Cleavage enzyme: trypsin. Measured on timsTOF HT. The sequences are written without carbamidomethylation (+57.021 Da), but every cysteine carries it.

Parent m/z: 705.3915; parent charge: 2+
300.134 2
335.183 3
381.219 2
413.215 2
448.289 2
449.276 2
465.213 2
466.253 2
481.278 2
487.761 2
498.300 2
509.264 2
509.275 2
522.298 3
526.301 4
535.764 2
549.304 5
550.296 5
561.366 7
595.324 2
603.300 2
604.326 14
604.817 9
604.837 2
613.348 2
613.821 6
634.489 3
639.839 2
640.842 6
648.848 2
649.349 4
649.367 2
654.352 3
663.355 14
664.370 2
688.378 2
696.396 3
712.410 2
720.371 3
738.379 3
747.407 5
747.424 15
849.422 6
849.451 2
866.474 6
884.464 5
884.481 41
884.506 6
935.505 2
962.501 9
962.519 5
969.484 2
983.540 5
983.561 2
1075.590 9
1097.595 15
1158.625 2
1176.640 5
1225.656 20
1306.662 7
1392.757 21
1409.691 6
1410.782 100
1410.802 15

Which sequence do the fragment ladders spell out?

For the precursor at m/z 705.3915 in charge state 2+, the neutral mass is 1408.768 Da.

y ladder as read from the C-terminus, with water plus a proton (19.018) as the base:
y? 561.366: +542.348 = unidentified residues
y? 747.424: +186.058 = possibly A + D, or E + G
y? 884.481: +137.057 = H
y? 983.561: +99.080 = V
y? 1097.595: +114.034 = N
y? 1225.656: +128.061 = Q
What remains between the final y ion and the whole peptide (MH+)? 184.12 = possibly A + L/I

b series, read from the N-terminus, beginning at a proton (1.007):
b? 526.301: +525.294 = unidentified residues
b? 663.355: +137.054 = H
b? 720.371: +57.016 = G
b? 849.422: +129.051 = E
b? 962.501: +113.079 = L/I
b? 1075.590: +113.089 = L/I
b? 1176.640: +101.050 = T
Mass difference, last b ion to MH+ minus H2O: 215.13 = possibly K + S

Together the steps give [gap 184.12]QNVHGELLT[gap 215.13], with each open stretch written as its mass. L is written for L/I.

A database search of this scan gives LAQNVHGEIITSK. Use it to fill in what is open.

Gap 184.12 -> LA (184.121)
Gap 215.13 -> SK (215.127)
Calculated mass 1408.767 Da; observed 1408.768 Da.

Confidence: high
Peaks accounted for: 413.215 internal AQNV | 498.300 a5 | 509.275 b5-NH3 | 526.301 b5 | 549.304 y10(2+) | 561.366 y5 | 604.326 y11-H2O(2+) | 604.817 y11-NH3(2+) | 639.839 y12-H2O(2+) | 648.848 y12(2+) | 663.355 b6 | 696.396 p-H2O(2+) | 720.371 b7 | 747.424 y7 | 849.422 b8 | 866.474 y8-H2O | 884.481 y8 | 962.501 b9 | 983.561 y9 | 1075.590 b10 | 1097.595 y10 | 1158.625 b11-H2O | 1176.640 b11 | 1225.656 y11